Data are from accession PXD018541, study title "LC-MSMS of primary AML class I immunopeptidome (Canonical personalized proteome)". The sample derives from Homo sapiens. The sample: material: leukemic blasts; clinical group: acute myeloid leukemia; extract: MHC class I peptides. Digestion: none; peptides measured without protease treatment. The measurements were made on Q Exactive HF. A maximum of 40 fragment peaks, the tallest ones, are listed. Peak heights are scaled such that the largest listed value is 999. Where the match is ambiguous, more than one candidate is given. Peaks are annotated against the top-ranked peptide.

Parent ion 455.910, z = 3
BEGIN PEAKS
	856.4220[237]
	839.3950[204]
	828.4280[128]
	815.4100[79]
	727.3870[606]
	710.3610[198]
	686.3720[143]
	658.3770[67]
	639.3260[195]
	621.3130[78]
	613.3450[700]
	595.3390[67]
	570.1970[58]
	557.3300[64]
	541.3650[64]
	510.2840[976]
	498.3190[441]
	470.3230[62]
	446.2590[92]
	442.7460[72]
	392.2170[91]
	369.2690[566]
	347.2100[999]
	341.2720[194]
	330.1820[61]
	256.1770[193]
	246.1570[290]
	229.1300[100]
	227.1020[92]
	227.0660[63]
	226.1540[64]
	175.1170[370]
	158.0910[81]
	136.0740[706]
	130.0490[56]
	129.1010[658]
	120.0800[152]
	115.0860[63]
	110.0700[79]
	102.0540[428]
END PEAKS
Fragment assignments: 347.2100 y3, 510.2840 y4, 136.0740 imm Y, 613.3450 b5, 727.3870 b6, 369.2690 b3, 498.3190 b4, 102.0540 imm E, 175.1170 y1, 246.1570 y2, 856.4220 b7, 839.3950 b7-NH3, 710.3610 b6-NH3, 639.3260 y5, 341.2720 a3, 256.1770 b2, 120.0800 b2-NH3 2+, 828.4280 a7, 229.1300 y2-NH3, 158.0910 y1-NH3, 621.3130 y5-H2O, 595.3390 b5-H2O, 470.3230 a4, 330.1820 y3-NH3
Sequence: RVIEDNEYTAR
Estimated confidence: 99%
Elemental formula: C57H92N18O21 | Calculated mass: 1364.6684 Da | Intensity explained: 82% | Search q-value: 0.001 | Order not shown by the fragments: R1-V2